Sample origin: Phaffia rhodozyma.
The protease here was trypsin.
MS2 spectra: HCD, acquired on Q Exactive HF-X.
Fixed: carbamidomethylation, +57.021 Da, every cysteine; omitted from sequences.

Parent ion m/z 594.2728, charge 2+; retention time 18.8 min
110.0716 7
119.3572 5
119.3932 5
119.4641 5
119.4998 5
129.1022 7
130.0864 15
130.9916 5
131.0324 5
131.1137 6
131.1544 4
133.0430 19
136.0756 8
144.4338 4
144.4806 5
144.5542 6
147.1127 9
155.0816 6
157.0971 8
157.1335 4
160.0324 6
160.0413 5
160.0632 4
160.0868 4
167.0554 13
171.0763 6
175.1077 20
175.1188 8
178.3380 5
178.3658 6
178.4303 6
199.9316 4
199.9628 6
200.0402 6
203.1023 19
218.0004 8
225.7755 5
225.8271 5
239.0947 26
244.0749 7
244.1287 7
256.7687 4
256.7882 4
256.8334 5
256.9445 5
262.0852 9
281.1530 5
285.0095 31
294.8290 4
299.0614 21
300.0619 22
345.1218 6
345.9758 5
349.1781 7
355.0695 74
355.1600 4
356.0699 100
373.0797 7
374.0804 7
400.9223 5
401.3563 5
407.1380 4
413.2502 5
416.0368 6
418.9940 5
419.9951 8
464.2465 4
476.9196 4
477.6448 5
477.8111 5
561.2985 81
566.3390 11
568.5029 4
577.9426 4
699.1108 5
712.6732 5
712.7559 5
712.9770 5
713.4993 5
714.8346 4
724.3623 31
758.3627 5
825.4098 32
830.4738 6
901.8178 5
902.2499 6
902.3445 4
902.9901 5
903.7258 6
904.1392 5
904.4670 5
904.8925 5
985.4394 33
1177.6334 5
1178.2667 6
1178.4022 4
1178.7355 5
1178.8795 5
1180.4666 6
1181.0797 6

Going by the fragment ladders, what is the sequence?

Precursor m/z 594.2728, charge 2+, neutral mass 1186.531 Da.

The y-ion series, read from the C-terminus, with a start of 19.018 (water plus a proton):
y1 175.1188: +156.1010 = R
y? 464.2465: +289.1277 = a gap, left open
y? 561.2985: +97.0520 = P
y? 724.3623: +163.0638 = Y
y? 825.4098: +101.0475 = T
y? 985.4394: +160.0296 = C(+57.02)
Interval from the last y ion to the full peptide (MH+): 202.10 = maybe T + T

That gives {202.10}CTYP{289.1277}R; these steps do not settle the rest.

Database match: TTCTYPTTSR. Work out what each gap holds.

202.10 = TT (calculated 202.095)
289.1277 = TTS (calculated 289.127)
Whole peptide: calculated 1186.529 Da, measured 1186.531.

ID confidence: 99%
Peak identities:
- 133.0430: imm. C(cam)
- 136.0756: imm. Y
- 175.1077: a2
- 175.1188: y1
- 203.1023: b2
- 281.1530: y5(2+)
- 345.1218: b3-18
- 464.2465: y4
- 561.2985: y5
- 724.3623: y6
- 825.4098: y7
- 985.4394: y8